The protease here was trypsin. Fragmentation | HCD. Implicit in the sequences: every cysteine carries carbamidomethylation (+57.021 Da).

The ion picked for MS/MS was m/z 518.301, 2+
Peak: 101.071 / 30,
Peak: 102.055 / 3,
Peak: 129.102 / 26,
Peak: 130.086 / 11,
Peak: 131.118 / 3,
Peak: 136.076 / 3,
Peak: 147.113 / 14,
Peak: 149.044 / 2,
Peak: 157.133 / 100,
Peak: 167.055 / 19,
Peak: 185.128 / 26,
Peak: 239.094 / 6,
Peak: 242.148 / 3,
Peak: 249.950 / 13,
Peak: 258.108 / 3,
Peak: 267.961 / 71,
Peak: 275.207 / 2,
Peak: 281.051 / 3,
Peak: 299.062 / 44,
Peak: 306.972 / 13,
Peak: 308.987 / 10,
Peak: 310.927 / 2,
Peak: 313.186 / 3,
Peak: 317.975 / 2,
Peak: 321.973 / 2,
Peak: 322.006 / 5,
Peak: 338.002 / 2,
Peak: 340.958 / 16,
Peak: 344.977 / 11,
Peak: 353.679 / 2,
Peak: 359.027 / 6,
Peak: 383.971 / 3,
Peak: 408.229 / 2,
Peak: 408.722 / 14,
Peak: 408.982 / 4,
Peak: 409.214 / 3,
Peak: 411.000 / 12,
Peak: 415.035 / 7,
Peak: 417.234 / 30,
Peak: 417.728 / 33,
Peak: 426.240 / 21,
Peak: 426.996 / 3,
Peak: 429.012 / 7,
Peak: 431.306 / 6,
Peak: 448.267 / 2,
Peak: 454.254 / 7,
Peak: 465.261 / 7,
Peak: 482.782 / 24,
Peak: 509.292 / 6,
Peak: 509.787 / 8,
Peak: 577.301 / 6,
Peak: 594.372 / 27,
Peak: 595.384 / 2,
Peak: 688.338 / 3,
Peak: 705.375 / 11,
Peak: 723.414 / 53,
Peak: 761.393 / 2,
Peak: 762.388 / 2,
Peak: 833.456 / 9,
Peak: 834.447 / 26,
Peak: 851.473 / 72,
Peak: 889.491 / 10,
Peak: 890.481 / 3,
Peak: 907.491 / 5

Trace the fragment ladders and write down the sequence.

For the precursor at m/z 518.301 in charge state 2+, the neutral mass is 1034.587 Da.

Start at 19.018 (water plus a proton) and follow the y series from the C-terminus:
y1 147.113: +128.095 = K
y2 275.207: +128.094 = K
y3 431.306: +156.099 = R
y4 594.372: +163.066 = Y
y5 723.414: +129.042 = E
y6 851.473: +128.059 = Q
From the last y ion to the whole peptide (MH+): 184.12 = a gap that could be A + L/I

b-ion series, N-terminus onward, starting at 1.007 (a proton):
b2 185.128: +184.121 = a gap that could be A + L/I
b3 313.186: +128.058 = Q
b(n) 761.393: +448.207 = an unresolved gap
b(n) 889.491: +128.098 = K
What is left from the last b ion to MH+ less water: 128.09 = K

That gives [gap 184.121]QEYRKK; these steps do not settle the rest.

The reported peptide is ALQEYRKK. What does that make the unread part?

AL weighs 184.121, for the gap of 184.121.
Peptide mass: 1034.587 Da (calculated).

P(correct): 99%
Fragment assignments: 147.113 y1, 275.207 y2, 431.306 y3, 594.372 y4, 723.414 y5, 851.473 y6, 426.240 y6++, 482.782 y7++, 185.128 b2, 313.186 b3, 761.393 b6, 889.491 b7, 129.102 y1-H2O, 130.086 y1-NH3, 833.456 y6-H2O, 834.447 y6-NH3, 417.234 y6-H2O++, 417.728 y6-NH3++, 157.133 a2, 509.292 precursor-H2O++, 509.787 precursor-NH3++, 242.148 internal LQ, 258.108 internal QE, 448.267 internal YRK, 101.071 imm. Q, 102.055 imm. E, 136.076 imm. Y